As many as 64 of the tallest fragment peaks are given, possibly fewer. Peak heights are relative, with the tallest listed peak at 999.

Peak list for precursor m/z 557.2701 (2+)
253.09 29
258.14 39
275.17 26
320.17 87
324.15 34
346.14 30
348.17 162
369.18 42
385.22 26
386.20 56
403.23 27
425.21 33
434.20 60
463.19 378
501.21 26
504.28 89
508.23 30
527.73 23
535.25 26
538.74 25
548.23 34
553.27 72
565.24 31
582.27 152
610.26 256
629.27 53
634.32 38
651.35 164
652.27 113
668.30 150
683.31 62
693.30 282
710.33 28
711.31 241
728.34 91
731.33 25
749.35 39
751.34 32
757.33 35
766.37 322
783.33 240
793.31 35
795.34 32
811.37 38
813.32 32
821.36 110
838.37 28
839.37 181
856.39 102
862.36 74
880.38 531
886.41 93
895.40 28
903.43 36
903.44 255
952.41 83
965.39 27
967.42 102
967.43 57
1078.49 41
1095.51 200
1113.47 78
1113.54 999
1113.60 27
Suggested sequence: (-17.03)-QVHDFTQQK 0.99
Modifications: cyclisation to pyroglutamate on the N-terminus; Molecular formula: C49H72N14O16; Share of listed intensity explained: 58%; Neutral mass: 1112.526 Da
Matched peaks:
y2 +QK: 275.17
y3 +Q: 403.23
y4 +T: 504.28
y5 +F: 651.35
y6 +D: 766.37
y7 +H: 903.43
b3 +(-17.03)-QVH: 348.17
b4 +D: 463.19
b5 +F: 610.26
b6 +T: 711.31
b7 +Q: 839.37
b8 +Q: 967.43
y2-NH3: 258.14
y3-H2O: 385.22
y3-NH3: 386.20
y5-NH3: 634.32
y6-NH3: 749.35
y7-NH3: 886.41
b6-H2O: 693.30
b7-H2O: 821.36
a3: 320.17
a5: 582.27
a6: 683.31
a7: 811.37
precursor: 1113.54
int. HDFT: 501.21
Likely interfering peptide: FSPDDQYSR [z=2] - y3 425.21, y4 553.27, y5 668.30, y6 783.33, y7 880.38

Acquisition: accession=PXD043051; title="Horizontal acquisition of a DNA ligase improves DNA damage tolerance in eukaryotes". The biological material was derived from Adineta vaga. Experimental condition: material: whole animal soluble protein extract. Digested with trypsin. Measured on timsTOF Pro.